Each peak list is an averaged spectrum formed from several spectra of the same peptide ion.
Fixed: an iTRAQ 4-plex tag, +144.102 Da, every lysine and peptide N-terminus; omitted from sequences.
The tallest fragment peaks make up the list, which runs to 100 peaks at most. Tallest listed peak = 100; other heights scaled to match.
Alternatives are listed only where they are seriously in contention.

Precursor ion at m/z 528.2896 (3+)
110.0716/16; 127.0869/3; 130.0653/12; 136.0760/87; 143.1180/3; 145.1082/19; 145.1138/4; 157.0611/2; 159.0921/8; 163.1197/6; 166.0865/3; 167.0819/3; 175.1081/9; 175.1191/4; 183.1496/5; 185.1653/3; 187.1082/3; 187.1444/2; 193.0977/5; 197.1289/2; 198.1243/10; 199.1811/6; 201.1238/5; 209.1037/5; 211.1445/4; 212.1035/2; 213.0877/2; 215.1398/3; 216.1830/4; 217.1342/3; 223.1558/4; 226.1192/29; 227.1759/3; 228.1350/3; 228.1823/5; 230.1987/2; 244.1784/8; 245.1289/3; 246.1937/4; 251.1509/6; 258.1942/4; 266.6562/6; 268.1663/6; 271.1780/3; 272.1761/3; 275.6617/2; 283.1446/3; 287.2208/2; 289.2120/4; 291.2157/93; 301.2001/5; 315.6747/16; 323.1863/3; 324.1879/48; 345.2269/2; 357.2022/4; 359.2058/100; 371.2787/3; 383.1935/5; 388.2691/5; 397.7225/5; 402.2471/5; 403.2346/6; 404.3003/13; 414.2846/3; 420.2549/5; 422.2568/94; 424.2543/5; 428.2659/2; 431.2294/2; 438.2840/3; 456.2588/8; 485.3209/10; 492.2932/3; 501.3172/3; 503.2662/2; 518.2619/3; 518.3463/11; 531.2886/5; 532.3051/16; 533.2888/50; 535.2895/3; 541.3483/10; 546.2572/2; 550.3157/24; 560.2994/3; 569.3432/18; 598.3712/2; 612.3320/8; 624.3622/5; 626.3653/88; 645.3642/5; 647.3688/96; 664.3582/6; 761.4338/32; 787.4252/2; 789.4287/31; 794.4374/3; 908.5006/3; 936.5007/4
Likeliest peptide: VDPLGYFPQMK, 99%
Modifications: only the fixed ones; Molecular formula: C69[13C]6H115N15[15N]2O18S; Calculated mass: 1581.8469 Da; Residues whose order the peaks leave open: none
Peak annotations:
* 136.0760 = imm(Y)
* 145.1082 = intact tag
* 183.1496 = internal PL-CO
* 198.1243 = internal PQ-CO
* 211.1445 = internal PL
* 213.0877 = internal DP
* 216.1830 = a1
* 217.1342 = internal FP-CO
* 226.1192 = internal PQ
* 244.1784 = b1
* 245.1289 = internal FP
* 268.1663 = internal PLG
* 275.6617 = y3^2
* 291.2157 = y1
* 315.6747 = y4-NH3^2
* 324.1879 = y4^2
* 359.2058 = b2
* 383.1935 = internal DPLG
* 397.7225 = y5^2
* 422.2568 = y2
* 428.2659 = a3
* 431.2294 = internal PLGY
* 456.2588 = b3
* 532.3051 = y3-H2O
* 533.2888 = y3-NH3
* 541.3483 = a4
* 550.3157 = y3
* 569.3432 = b4
* 598.3712 = a5
* 626.3653 = b5
* 647.3688 = y4
* 761.4338 = a6
* 789.4287 = b6
* 794.4374 = y5
* 908.5006 = a7
* 936.5007 = b7

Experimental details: The sample was obtained from Plasmodium falciparum. The peptide ions were fragmented by HCD.